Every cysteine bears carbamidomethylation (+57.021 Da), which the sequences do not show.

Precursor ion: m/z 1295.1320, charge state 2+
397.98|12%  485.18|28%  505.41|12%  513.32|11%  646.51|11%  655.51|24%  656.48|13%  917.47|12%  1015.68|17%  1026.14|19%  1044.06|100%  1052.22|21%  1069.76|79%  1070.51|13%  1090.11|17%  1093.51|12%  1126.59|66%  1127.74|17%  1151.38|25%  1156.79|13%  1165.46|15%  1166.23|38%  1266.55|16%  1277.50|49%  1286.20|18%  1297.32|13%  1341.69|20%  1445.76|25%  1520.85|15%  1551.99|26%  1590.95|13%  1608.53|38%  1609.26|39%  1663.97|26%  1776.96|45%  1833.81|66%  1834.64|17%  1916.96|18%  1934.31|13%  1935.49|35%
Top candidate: no peptide assigned
Measured neutral mass: 2588.249 Da

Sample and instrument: Derived from Homo sapiens. Sample conditions: strain: BT474; material: isolated integrin-associated adhesion complexes. Measurements were performed with LTQ FT as the instrument. Fragment masses are of low resolution, good to about 0.5 m/z.